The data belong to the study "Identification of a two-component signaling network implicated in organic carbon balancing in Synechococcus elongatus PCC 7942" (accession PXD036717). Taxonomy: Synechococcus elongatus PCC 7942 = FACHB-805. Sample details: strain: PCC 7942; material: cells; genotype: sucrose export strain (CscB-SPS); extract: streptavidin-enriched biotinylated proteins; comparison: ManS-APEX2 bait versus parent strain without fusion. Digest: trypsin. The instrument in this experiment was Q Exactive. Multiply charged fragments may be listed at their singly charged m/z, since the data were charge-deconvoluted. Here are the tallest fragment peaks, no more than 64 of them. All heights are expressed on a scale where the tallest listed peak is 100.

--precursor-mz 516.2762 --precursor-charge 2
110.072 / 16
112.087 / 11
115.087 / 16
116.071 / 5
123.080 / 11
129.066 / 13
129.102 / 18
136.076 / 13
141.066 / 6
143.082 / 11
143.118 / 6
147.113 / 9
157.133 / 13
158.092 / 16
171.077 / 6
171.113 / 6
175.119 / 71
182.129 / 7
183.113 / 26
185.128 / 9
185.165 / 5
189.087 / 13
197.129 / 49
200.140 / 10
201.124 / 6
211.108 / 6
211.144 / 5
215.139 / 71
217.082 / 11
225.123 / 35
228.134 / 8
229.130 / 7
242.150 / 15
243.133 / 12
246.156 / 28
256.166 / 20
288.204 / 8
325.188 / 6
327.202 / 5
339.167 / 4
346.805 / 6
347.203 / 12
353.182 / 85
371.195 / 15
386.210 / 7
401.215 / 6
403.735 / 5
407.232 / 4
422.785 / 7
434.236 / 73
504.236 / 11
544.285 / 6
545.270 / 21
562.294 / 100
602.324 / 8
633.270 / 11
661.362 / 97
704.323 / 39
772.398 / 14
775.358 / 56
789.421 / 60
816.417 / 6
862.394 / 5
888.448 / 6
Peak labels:
175.119  y1
246.156  y2
347.203  y3
434.236  y4
562.294  y5
661.362  y6
789.421  y7
243.133  b2
371.195  b3
158.092  y1-17
229.130  y2-17
544.285  y5-18
545.270  y5-17
772.398  y7-17
386.210  y7-18^2
225.123  b2-18
353.182  b3-18
215.139  a2
171.077  int(ST-18)
189.087  int(ST)
200.140  int(QV-28)
228.134  int(QV)
242.150  int(LQ)
112.087  immonium R-17
Peptide: ELQVQSTAR
Reliability: 99%
Other contenders: n/a
Modifications: none; Monoisotopic mass: 1030.5407 Da; Explained intensity: 62%; Cleavages seen: 7 of 8; Source protein: cysteine desulfurase (Synpcc7942_1738, Q31MF1); Species: Synechococcus elongatus; Neutral mass: 1030.538 Da